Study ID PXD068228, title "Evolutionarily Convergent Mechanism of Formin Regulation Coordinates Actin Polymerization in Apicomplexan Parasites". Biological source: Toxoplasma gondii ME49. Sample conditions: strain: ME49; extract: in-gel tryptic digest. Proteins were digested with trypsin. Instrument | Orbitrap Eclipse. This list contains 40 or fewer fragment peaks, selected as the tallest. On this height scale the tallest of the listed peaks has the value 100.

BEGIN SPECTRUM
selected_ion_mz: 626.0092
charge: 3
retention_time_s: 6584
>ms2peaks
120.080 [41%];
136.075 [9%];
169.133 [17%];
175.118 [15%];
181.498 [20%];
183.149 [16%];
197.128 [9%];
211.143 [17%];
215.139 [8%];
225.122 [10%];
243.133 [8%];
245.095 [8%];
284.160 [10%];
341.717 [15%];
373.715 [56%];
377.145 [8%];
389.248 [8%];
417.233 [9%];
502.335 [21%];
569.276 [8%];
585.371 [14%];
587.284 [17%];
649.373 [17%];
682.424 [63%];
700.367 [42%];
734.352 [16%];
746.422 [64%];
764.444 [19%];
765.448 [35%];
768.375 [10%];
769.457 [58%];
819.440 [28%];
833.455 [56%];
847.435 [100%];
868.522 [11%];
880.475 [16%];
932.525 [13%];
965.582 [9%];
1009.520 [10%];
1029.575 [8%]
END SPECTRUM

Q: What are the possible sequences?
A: LPIFGGDFPVSPM[Oxidation]LTLR
Est. probability: 0.99

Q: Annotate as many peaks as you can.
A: 120.080 is F immonium; 169.133 is int. PV-CO; 175.118 is y1; 183.149 is a2; 197.128 is int. PV; 211.143 is b2; 215.139 is int. LT; 245.095 is int. PM[Oxidation]; 284.160 is int. PVS; 341.717 is y6-CH4SO 2+; 373.715 is y6 2+; 377.145 is int. FGGD; 389.248 is y3; 417.233 is y7 2+; 502.335 is y4; 585.371 is y5-CH4SO; 587.284 is int. PIFGGD; 649.373 is y5; 682.424 is y6-CH4SO; 700.367 is b7; 746.422 is y6; 768.375 is y14-NH3 2+; 769.457 is y7-CH4SO; 819.440 is a8; 833.455 is y7; 847.435 is b8; 868.522 is y8-CH4SO; 932.525 is y8; 965.582 is y9-CH4SO; 1029.575 is y9

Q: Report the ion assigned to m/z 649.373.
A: Ion y5 is the peak at m/z 649.373: the last 5 residues (MLTLR), charge 1+.

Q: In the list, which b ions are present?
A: b2, b7 and b8.